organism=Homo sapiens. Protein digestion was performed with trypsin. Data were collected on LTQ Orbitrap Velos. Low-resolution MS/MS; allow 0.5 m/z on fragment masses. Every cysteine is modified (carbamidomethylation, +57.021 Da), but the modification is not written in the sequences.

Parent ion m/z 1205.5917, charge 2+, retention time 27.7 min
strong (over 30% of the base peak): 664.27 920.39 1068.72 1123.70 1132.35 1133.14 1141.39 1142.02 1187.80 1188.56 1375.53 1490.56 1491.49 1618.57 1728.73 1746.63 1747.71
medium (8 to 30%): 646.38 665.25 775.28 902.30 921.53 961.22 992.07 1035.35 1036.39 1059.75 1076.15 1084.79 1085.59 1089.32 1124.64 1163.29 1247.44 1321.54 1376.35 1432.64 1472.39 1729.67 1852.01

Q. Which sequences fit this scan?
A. KLGEMWSEQSAKDKQPYEQK
Confidence in the match: 99%

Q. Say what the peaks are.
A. 920.39 -> y7, 1142.02 -> y19 2+, 1490.56 -> b13, 664.27 -> y5, 1746.63 -> b15, 1728.73 -> b15-H2O, 1491.49 -> b13 13C, 1747.71 -> b15 13C, 1618.57 -> b14, 1132.35 -> b19 2+ or y19-H2O 2+, 1375.53 -> b12, 1035.35 -> y8, 775.28 -> y6-NH3, 1432.64 -> y12-NH3, 1084.79 -> y18 2+, 921.53 -> y7 13C, 961.22 -> b8, 1036.39 -> y8 13C, 1247.44 -> b11, 1376.35 -> b12 13C, 665.25 -> y5 13C, 1163.29 -> y9, 1089.32 -> b9, 992.07 -> y16 2+, 902.30 -> y7-H2O, 1321.54 -> y11

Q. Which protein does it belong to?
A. High mobility group protein B2 (HMGB2, P26583), residues 128 to 147.

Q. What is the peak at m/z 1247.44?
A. What appears at m/z 1247.44 is b11, namely the first 11 residues (KLGEMWSEQSA), charge 1+.